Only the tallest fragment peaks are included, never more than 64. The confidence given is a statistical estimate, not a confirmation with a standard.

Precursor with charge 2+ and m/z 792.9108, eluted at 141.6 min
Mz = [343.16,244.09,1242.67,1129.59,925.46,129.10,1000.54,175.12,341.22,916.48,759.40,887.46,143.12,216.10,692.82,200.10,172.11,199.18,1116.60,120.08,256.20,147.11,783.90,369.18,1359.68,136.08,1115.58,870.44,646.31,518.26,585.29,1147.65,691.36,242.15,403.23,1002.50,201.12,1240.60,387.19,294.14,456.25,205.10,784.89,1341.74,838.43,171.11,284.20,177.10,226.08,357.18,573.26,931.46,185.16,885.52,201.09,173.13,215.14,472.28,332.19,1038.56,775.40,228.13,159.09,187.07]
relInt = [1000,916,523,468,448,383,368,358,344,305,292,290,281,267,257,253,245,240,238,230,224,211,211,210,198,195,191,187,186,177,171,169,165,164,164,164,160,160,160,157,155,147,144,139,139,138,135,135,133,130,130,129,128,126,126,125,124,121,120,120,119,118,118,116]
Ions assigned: [(129.10, "y1-H2O"), (147.11, "y1"), (187.07, "int(DA)"), (216.10, "a2"), (226.08, "b2-H2O"), (242.15, "int(LQ)"), (244.09, "b2"), (332.19, "y3"), (343.16, "b3"), (357.18, "int(LQD)"), (403.23, "y4"), (456.25, "b4"), (518.26, "y5"), (585.29, "b5"), (646.31, "y6"), (759.40, "y7"), (783.90, "precursor-H2O^2+"), (870.44, "y8-NH3"), (887.46, "y8"), (1000.54, "y9"), (1129.59, "y10"), (1242.67, "y11"), (1341.74, "y12")]
Rank 1: NEVIELQLQDAGQK
Reliability: 0.99
Other possibilities: n/a
Modifications: none | Molecular formula: C67H113N19O25 | Precursor error: -5.3 ppm | Explained intensity: 47% | Backbone bonds with an ion: 11 of 13 | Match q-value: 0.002 | Precursor neutral mass: 1583.807 Da | Cleavage: one end was not made by the enzyme

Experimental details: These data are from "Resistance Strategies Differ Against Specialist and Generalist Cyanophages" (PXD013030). Proteolysis: trypsin. Precursors were fragmented using HCD; instrument: Q Exactive.